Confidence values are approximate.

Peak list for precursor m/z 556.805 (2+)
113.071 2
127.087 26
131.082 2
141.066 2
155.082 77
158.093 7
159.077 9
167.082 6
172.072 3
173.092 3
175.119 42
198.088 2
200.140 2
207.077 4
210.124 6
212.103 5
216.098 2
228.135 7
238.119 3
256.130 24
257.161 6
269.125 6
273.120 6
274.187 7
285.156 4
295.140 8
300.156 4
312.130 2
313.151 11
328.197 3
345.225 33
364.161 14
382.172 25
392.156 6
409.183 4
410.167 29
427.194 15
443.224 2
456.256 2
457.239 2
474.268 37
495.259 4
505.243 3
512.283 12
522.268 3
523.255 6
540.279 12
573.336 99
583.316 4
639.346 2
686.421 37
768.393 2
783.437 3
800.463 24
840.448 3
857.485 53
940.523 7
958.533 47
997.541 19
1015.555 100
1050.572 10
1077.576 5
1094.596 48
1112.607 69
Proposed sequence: PGTGNIVEAVR
Probability correct: 99%
Could also be: none close
Molecular formula: C47H81N15O16; Intensity explained: 84%; Backbone bonds with an ion: 10 of 10; Protein: Pyridoxal 5'-phosphate synthase subunit PdxS (pdxS, P37527); Protein positions: 152-162; Observed mass: 1111.595 Da; Termini: one end was not made by the enzyme; Order not shown by the fragments: none
Fragment ions: 175.119: y1 +R, 274.187: y2 +V, 345.225: y3 +A, 474.268: y4 +E, 573.336: y5 +V, 686.421: y6 +I, 800.463: y7 +N, 857.485: y8 +G, 958.533: y9 +T, 1015.555: y10 +G, 155.082: b2 +PG, 256.130: b3 +T, 313.151: b4 +G, 427.194: b5 +N, 540.279: b6 +I, 639.346: b7 +V, 768.393: b8 +E, 158.093: y1-NH3, 257.161: y2-NH3, 328.197: y3-NH3, 456.256: y4-H2O, 457.239: y4-NH3, 783.437: y7-NH3, 940.523: y9-H2O, 997.541: y10-H2O, 238.119: b3-H2O, 295.140: b4-H2O, 409.183: b5-H2O, 410.167: b5-NH3, 522.268: b6-H2O, 523.255: b6-NH3, 127.087: a2, 228.135: a3, 285.156: a4, 512.283: a6, 1112.607: parent, 131.082: internal GT-CO, 141.066: internal GT-H2O, 159.077: internal GT, 172.072: internal GN, 198.088: internal GTG-H2O, 216.098: internal GTG, 273.120: internal TGN, 300.156: internal VEA

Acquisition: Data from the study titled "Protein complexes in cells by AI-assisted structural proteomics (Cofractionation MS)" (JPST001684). The specimen is from Bacillus subtilis subsp. subtilis str. 168. Sample conditions: strain: 168. Proteolytic enzyme: trypsin. Instrument | Q Exactive.